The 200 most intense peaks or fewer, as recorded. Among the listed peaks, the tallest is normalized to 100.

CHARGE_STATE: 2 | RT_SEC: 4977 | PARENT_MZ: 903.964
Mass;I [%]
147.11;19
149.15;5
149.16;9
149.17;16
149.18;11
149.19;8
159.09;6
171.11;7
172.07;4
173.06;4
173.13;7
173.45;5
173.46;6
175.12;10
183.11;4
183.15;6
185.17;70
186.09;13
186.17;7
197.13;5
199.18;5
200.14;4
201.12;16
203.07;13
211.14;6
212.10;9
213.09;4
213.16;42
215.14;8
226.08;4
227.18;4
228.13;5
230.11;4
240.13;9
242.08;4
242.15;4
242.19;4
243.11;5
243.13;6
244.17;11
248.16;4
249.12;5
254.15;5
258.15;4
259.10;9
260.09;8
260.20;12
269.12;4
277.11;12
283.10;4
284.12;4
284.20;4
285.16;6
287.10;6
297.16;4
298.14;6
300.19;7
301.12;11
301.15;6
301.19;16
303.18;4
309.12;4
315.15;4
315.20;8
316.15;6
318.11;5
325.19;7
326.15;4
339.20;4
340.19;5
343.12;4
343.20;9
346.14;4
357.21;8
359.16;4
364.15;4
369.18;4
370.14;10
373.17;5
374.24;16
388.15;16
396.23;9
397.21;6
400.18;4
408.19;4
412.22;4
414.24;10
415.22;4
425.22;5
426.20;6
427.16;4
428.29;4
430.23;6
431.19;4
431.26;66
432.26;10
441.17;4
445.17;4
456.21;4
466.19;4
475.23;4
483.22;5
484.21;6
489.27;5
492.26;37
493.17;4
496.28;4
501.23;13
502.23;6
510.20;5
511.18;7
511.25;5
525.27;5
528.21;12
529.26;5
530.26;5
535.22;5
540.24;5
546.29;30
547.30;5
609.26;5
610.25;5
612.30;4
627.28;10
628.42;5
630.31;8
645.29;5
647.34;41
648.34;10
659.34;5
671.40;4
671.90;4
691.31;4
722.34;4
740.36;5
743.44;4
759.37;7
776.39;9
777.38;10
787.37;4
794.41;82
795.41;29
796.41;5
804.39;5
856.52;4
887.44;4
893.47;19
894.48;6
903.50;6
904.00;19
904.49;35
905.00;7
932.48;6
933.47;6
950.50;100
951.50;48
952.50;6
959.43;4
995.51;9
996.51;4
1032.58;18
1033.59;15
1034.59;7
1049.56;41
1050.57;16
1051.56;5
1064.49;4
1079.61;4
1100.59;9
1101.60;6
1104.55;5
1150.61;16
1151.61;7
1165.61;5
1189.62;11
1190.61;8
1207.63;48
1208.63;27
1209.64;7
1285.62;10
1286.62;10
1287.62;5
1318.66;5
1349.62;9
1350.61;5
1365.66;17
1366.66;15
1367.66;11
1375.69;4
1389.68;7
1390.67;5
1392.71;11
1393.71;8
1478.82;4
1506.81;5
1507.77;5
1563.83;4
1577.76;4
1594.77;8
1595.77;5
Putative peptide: VLSDGQGTVGVFTDGNLK (99%)
Mods: none | Formula: C78H127N21O28 | Theoretical neutral mass: 1805.9159 Da | Explained intensity: 57% | Species: Fusobacterium nucleatum
Fragment assignments:
  147.11 y1
  172.07 int GN
  173.06 int DG
  173.13 int LS-28
  183.11 int LS-18
  185.17 a2
  186.09 int GQ
  186.17 a2 M+1
  200.14 int NL-28
  201.12 int LS
  203.07 int SD
  213.16 b2
  228.13 int NL
  240.13 int GTV-18
  242.08 int SDG-18
  242.19 y2-18
  243.11 int GQG
  249.12 int FT
  258.15 int GTV
  260.09 int SDG
  260.20 y2
  285.16 int GNL
  287.10 int DGN
  298.14 int LSD-18
  300.19 b3
  301.12 int DGQ
  316.15 int LSD
  346.14 int FTD-18
  357.21 y3-17
  364.15 int FTD
  373.17 int LSDG
  374.24 y3
  388.15 int SDGQ
  397.21 b4-18
  400.18 int DGNL
  414.24 y4-17
  415.22 b4
  431.26 y4
  432.26 y4 M+1
  529.26 y5-17
  546.29 y5
  547.30 y5 M+1
  630.31 y6-17
  647.34 y6
  648.34 y6 M+1
  659.34 y13-18(2+)
  740.36 b8-18
  776.39 y7-18
  777.38 y7-17
  794.41 y7
  795.41 y7 M+1
  796.41 y7 M+2
  893.47 y8
  894.48 y8 M+1
  932.48 y9-18
  933.47 y9-17
  950.50 y9
  951.50 y9 M+1
  952.50 y9 M+2
  995.51 b11-18
  996.51 b11-18 M+1
  1049.56 y10
  1050.57 y10 M+1
  1150.61 y11
  1151.61 y11 M+1
  1189.62 y12-18
  1190.61 y12-18 M+1
  1207.63 y12
  1208.63 y12 M+1
  1209.64 y12 M+2
  1318.66 y13-17
  1375.69 y14-17
  1392.71 y14
  1393.71 y14 M+1
  1577.76 y16-17
  1594.77 y16
  1595.77 y16 M+1
Further peaks fit a co-eluting peptide: WQAAGRLPDAVIVEGPK, charge 2, m/z 904.00; its peaks: y2 244.17, y3 301.19, b2 315.15, y4 430.23, b11 1165.61, b14 1506.81, b15 1563.83

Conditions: Species: Fusobacterium nucleatum subsp. nucleatum ATCC 23726. Conditions of this sample: strain: ATCC 23726; material: cells; genome: NZ_CP028109.1. Proteins were cut into peptides with trypsin. Fragmentation was carried out by HCD, with Orbitrap Fusion as the instrument.